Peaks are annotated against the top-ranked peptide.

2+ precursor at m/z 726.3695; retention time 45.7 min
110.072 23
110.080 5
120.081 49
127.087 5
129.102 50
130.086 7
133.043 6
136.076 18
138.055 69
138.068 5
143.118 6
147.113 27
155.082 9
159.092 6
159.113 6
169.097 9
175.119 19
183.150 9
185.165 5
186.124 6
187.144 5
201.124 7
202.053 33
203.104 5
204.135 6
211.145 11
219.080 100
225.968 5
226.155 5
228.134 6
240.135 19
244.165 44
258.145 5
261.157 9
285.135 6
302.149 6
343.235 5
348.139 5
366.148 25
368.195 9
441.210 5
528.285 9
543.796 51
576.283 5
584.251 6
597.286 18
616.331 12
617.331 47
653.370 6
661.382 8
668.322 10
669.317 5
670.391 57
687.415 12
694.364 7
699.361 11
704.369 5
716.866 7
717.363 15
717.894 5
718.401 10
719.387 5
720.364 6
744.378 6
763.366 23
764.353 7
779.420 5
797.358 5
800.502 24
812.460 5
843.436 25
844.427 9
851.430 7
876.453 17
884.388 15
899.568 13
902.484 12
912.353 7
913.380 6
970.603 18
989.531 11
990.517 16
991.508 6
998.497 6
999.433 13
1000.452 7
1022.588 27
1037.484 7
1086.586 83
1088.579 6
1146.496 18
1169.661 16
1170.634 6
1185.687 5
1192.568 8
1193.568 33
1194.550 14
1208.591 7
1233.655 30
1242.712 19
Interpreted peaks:
imm(F)	120.08
y1-H2O	129.10
y1-NH3	130.09
y1	147.11
b2-CH4SO	155.08
b2	219.08
y2-H2O	226.16
y2	244.17
b3-CH4SO	302.15
y3	343.24
b3-H2O	348.14
b3	366.15
internal-PLIM(ox)G	528.29
y10++	543.80
b5	576.28
y6	616.33
y11++	617.33
p-CH4SO++	694.36
p-H2O++	717.36
y7	763.37
y8	876.45
y9	989.53
y10-CH4SO	1022.59
y10	1086.59
y11-CH4SO	1169.66
y11	1233.66
Sequence: AM(ox)FPLIM(ox)GSEVPK 0.99
Precursor mass error: +3.1 ppm; Share of listed intensity explained: 45%; Bonds covered: 9 of 12; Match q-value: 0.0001

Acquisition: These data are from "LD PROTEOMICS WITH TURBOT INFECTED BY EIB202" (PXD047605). The sample is from Scophthalmus maximus. Protease used: trypsin. How were the spectra acquired? On Q Exactive HF, using HCD.